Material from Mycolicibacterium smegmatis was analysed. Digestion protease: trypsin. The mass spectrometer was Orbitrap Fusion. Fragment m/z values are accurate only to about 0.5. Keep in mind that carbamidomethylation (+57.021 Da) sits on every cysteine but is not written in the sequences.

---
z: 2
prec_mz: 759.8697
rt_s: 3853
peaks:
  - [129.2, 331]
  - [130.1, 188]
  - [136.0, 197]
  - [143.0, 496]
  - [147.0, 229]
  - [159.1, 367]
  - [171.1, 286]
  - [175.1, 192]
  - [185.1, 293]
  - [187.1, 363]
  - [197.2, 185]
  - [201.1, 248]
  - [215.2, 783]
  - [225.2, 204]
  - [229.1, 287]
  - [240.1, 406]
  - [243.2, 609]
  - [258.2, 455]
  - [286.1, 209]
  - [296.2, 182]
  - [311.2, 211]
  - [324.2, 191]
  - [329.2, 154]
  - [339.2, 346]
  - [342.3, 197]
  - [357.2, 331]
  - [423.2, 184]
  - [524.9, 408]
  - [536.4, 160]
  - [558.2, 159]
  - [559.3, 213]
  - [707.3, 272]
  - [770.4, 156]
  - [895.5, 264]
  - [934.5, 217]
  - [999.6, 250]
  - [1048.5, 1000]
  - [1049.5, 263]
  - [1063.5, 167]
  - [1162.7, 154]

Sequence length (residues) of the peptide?
It contains 13 residues.

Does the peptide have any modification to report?
None.

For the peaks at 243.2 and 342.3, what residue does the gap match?
Here the gap is 99.1, a match for valine (V) with its residue mass of 99.1.

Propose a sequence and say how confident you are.
- ELVEPGDNELFEK | very high, 99%

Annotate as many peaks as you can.
1048.5 y9
215.2 a2
243.2 b2
258.2 y2-H2O
524.9 y9^2
129.2 y1-H2O
1049.5 y9 13C
147.0 y1
934.5 y8-NH3
225.2 b2-H2O
342.3 b3
324.2 b3-H2O
423.2 y3
536.4 y4